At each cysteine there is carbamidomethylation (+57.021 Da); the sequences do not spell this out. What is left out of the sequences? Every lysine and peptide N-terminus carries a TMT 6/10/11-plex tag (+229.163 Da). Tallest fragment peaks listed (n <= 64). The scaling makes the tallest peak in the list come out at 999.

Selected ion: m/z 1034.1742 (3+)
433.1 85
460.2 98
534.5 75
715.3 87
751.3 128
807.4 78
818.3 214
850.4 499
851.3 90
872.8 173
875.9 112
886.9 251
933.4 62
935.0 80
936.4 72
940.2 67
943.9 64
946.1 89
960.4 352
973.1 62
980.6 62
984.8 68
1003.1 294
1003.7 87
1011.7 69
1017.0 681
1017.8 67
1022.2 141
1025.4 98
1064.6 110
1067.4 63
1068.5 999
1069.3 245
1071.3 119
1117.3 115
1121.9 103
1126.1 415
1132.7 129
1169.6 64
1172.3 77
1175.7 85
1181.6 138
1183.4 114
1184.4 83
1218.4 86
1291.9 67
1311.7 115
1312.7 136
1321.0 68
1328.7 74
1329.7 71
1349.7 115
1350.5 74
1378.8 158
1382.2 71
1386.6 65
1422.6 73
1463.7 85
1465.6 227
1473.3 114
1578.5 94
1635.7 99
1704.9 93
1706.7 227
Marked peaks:
* 433.1 = y2
* 1068.5 = y7
* 1181.6 = y8
* 1328.7 = y9
* 875.9 = y13^2+
* 933.4 = y14^2+
* 1126.1 = y17^2+
* 1175.7 = y18^2+
* 1321.0 = y20^2+
* 1378.8 = y21^2+
* 460.2 = b2
* 751.3 = b4
* 850.4 = b5
* 1350.5 = b9
* 1578.5 = b11
* 1635.7 = b12
* 886.9 = b13^2+
* 960.4 = b14^2+
* 1017.0 = b15^2+
* 1121.9 = b17^2+
* 1311.7 = y9-NH3
* 1218.4 = b8-NH3
* 818.3 = b12^2+ or y12^2+
* 1465.6 = y10 or b10
* 851.3 = b5 isotope
* 1069.3 = y7 isotope
* 1329.7 = y9 isotope
Candidate peptides:
- DDQYVPQCDDLGHFIPLQCHGK | 99%
Molecular formula: C130[13C]8H208N34[15N]2O41S2; Calculated monoisotopic mass: 3099.4948 Da; Bond coverage: 13 of 21; Species: Homo sapiens; Measured neutral mass: 3099.501 Da; Order taken from the database: Q3-Y4, P6-C8, D10-L11, P16-L17, Q18-H20, G21-K22

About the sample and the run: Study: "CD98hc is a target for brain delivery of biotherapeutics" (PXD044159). Organism: Homo sapiens. Proteins were proteolysed with trypsin. The instrument was Orbitrap Fusion, and the fragmentation method was CID. Fragments were measured at unit resolution, so match them within 0.5 m/z.